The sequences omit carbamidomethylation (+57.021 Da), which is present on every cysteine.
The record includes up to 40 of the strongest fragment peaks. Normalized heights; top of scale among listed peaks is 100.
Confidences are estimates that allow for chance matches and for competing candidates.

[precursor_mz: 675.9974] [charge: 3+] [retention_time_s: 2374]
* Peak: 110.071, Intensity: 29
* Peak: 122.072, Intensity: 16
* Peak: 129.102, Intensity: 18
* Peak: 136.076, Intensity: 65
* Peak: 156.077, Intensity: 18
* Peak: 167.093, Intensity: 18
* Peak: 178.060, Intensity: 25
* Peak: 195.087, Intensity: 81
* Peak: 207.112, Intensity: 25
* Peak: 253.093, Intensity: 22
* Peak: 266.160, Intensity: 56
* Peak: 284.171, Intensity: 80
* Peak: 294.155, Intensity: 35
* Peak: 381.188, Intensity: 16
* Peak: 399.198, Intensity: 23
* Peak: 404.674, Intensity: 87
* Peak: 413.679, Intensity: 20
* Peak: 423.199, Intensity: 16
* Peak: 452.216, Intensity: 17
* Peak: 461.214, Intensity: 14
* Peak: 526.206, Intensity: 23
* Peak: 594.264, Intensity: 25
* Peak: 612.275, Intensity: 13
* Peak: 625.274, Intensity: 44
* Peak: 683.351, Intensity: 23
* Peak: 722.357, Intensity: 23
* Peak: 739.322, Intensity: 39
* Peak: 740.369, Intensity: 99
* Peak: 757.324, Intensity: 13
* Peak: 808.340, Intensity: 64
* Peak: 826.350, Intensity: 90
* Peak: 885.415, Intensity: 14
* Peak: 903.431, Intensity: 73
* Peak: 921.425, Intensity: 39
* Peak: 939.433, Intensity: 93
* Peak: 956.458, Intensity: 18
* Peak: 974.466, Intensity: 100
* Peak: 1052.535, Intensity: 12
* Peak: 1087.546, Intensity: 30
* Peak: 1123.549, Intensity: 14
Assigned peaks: 284.17 = y2 +HK; 399.20 = y3 +D; 683.35 = y6 +GNI; 740.37 = y7 +G; 903.43 = y8 +Y; 452.22 = y8(2+); 974.47 = y9 +A; 1087.55 = y10 +I; 526.21 = b4; 625.27 = b5 +V; 739.32 = b6 +N; 826.35 = b7 +S; 413.68 = b7(2+); 939.43 = b8 +L; 1123.55 = b10 +IA; 129.10 = y1-H2O; 266.16 = y2-H2O; 381.19 = y3-H2O; 722.36 = y7-H2O; 885.42 = y8-H2O; 956.46 = y9-H2O; 808.34 = b7-H2O; 404.67 = b7-H2O(2+); 921.43 = b8-H2O; 461.21 = b8-H2O(2+); 253.09 = int(DH); 110.07 = imm H; 136.08 = imm Y
Proposed peptide: HVECVNSLIAYGGNIDHK - 99%
PTMs: only the fixed ones
Calculated mass: 2024.9738 Da
Error: -1.7 ppm
Backbone bonds with an ion: 11 of 17
From protein: Ankyrin repeat and SOCS box protein 9 (ASB9, Q96DX5)

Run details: Sample source (organism): Homo sapiens. Spectra were acquired by HCD fragmentation.